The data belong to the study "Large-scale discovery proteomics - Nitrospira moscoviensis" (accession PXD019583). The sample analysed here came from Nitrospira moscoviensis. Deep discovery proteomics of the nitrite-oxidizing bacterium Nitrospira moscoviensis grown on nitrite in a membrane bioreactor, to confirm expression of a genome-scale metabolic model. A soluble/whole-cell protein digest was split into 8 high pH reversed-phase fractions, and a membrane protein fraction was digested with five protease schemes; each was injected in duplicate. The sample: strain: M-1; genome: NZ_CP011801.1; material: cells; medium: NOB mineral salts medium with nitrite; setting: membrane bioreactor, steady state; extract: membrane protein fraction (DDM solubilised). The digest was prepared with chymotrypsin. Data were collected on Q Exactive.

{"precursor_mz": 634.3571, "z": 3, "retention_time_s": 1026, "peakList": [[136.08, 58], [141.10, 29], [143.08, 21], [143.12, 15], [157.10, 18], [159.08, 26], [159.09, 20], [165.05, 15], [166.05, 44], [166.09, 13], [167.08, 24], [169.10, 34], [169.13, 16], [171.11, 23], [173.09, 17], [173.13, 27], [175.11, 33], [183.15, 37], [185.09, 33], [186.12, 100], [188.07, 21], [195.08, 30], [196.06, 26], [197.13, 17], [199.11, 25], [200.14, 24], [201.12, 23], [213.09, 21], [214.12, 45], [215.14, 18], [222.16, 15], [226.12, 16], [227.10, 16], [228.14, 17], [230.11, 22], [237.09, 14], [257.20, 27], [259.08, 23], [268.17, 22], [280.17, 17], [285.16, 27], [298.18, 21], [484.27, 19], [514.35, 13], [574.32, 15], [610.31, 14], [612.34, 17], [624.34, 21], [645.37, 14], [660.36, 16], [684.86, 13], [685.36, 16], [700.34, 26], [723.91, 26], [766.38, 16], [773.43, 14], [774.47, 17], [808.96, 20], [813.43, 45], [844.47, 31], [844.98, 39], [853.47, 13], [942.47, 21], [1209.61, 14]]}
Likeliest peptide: NVAAVKAPGFGDRRKAML, probability 0.90
Modifications: none | Precursor mass error: +1.6 ppm | Bonds covered: 5 of 17 | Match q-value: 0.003 | Source protein: Chaperonin GroEL (groEL, A0A0K2G9S5) | Protein's organism: Nitrospira moscoviensis | Measured neutral mass: 1900.049 Da
Assigned peaks:
186.12 a2
214.12 b2
285.16 b3
624.34 y11++
723.91 y13++
773.43 y14++
808.96 y15++
844.47 y16++
844.98 y16++ isotope